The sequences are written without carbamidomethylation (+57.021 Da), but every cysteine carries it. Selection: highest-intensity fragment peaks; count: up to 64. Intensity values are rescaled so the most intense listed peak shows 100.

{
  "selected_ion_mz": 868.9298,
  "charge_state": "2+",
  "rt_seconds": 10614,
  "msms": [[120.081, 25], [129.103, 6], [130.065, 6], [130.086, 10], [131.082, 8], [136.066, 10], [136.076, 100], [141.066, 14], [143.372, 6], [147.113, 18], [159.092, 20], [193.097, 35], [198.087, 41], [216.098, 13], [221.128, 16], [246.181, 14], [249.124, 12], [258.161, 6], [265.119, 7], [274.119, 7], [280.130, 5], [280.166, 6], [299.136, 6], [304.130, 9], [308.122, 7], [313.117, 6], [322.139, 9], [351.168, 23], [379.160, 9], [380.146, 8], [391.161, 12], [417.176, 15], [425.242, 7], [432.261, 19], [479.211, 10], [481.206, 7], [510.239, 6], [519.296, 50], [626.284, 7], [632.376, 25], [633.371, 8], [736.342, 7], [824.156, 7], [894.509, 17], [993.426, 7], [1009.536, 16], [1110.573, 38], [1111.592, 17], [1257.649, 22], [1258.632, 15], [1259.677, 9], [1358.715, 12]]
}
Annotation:
- y1 +K, 147.113
- y2 +V, 246.181
- y3 +W, 432.261
- y4 +S, 519.296
- y5 +I, 632.376
- y7 +YV, 894.509
- y8 +D, 1009.536
- y9 +T, 1110.573
- y10 +F, 1257.649
- b3 +ASG, 216.098
- b4 +Y, 379.160
- y1-H2O, 129.103
- y1-NH3, 130.086
- b2-H2O, 141.066
- b3-H2O, 198.087
- a2, 131.082
- a4, 351.168
- internal-TF-CO, 221.128
- internal-TF, 249.124
- internal-YT, 265.119
- internal-SW, 274.119
- internal-GYT-H2O, 304.130
- internal-SGY, 308.122
- internal-GYT, 322.139
- internal-TDY, 380.146
- internal-TDYV, 479.211
- F immonium, 120.081
- Y immonium, 136.076
- W immonium, 159.092
Proposed peptide: ASGYTFTDYVISWVK 0.99
Mods: none; Chemical formula: C83H117N17O24; Matched intensity: 72%; Measured neutral mass: 1735.845 Da

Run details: The proteins had been digested by trypsin. Instrument: Q Exactive HF (fragmentation by HCD).